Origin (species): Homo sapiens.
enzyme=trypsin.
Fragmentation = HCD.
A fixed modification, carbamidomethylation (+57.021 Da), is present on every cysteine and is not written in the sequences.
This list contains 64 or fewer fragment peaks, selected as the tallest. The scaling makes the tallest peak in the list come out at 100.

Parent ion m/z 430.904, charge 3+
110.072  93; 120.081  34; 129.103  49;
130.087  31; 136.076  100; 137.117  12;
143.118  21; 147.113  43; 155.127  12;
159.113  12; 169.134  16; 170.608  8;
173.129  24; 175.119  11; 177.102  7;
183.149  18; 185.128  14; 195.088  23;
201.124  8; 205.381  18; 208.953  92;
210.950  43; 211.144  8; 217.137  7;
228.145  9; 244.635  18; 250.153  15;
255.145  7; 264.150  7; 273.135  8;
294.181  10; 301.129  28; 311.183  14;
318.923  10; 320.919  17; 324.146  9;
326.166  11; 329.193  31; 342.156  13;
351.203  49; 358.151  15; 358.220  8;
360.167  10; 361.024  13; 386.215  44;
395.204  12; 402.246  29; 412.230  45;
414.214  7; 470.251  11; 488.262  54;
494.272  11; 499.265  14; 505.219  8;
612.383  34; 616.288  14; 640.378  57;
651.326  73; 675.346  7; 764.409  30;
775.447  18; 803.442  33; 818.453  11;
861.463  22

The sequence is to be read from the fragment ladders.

Converting the precursor at m/z 430.904 (3+) to neutral mass gives 1289.690 Da.

y ladder (C-terminus first), start = water + proton (19.018):
y1 147.113: +128.095 = K
y2 294.181: +147.068 = F
y3 351.203: +57.022 = G
y4 488.262: +137.059 = H
y5 651.326: +163.064 = Y
y6 764.409: +113.083 = L/I
y7 861.463: +97.054 = P
Taking the last y ion from MH+ leaves 429.23 = an open gap

b-ion series, N-terminus onward, starting at 1.007 (a proton):
b2 228.145: +227.138 = a gap consistent with A + R, or L/I + N, or Q + V
b3 329.193: +101.048 = T
b(n) 640.378: +311.185 = an open gap
b(n) 803.442: +163.064 = Y

Joining the ladders at b 329.193 and y 861.463: 101.05 = T

What the steps support is <gap 227.138>TTPLYHGFK; they leave the rest open. Mass does not tell L from I, so L stands for either.

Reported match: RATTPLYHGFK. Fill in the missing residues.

227.138 Da is RA, whose residues add up to 227.138.
Peptide mass: 1289.688 Da (calculated).

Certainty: 99%
Marked peaks: 110.072 = H immonium; 120.081 = F immonium; 129.103 = y1-H2O; 130.087 = y1-NH3; 136.076 = Y immonium; 147.113 = y1; 183.149 = internal PL-CO; 195.088 = internal HG; 211.144 = internal PL; 228.145 = b2; 244.635 = y4^2; 255.145 = b5-H2O^2; 264.150 = b5^2; 273.135 = internal YH-CO; 294.181 = y2; 301.129 = internal YH; 311.183 = b3-H2O; 326.166 = y5^2; 329.193 = b3; 342.156 = internal HGF; 351.203 = y3; 358.151 = internal YHG; 412.230 = b4-H2O; 414.214 = internal LYH; 470.251 = y4-H2O; 488.262 = y4; 499.265 = b9^2; 505.219 = internal YHGF; 612.383 = a6; 640.378 = b6; 651.326 = y5; 764.409 = y6; 775.447 = a7; 803.442 = b7; 861.463 = y7